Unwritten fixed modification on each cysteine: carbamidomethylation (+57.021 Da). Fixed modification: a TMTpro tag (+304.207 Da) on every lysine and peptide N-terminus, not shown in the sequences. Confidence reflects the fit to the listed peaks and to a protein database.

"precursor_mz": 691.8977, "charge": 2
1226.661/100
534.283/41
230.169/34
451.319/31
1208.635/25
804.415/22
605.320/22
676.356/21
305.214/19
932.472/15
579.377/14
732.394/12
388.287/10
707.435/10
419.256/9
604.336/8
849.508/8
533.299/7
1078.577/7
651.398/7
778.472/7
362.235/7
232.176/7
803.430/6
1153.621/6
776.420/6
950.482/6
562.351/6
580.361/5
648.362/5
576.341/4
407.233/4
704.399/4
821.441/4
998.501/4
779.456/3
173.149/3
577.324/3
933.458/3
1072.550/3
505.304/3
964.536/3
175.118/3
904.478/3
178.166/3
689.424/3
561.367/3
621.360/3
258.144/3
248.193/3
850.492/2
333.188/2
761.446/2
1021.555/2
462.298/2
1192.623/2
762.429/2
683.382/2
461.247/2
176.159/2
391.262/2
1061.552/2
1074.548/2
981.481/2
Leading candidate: GGDAAQQK
P(correct): 0.99
Next best: none in contention
Modifications: only the fixed ones; Calculated monoisotopic mass: 1381.7811 Da; Share of listed intensity explained: 46%; Backbone bonds with an ion: 7 of 7; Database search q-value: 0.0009; Protein: 3'-5' exoribonuclease 1 (Eri1, Q7TMF2); Neutral mass: 1381.781 Da; Residues the ladder does not order: none
Peak assignments: 305.214 is cleaved tag, 362.235 is b1, 391.262 is a2, 419.256 is b2, 451.319 is y1, 534.283 is b3, 561.367 is y2-H2O, 562.351 is y2-NH3, 577.324 is a4, 579.377 is y2, 605.320 is b4, 648.362 is a5, 676.356 is b5, 683.382 is p-NH3^2, 689.424 is y3-H2O, 707.435 is y3, 761.446 is y4-NH3, 776.420 is a6, 778.472 is y4, 804.415 is b6, 849.508 is y5, 904.478 is a7, 932.472 is b7, 964.536 is y6, 1021.555 is y7

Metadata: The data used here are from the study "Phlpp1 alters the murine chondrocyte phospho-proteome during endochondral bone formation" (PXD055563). Source organism: Mus musculus. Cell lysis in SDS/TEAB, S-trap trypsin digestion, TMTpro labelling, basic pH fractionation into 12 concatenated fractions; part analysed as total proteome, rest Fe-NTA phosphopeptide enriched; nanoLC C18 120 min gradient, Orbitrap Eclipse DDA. Sample conditions: material: chondrocytes; extract: total protein (unenriched); fraction: 12. The digesting enzyme was trypsin.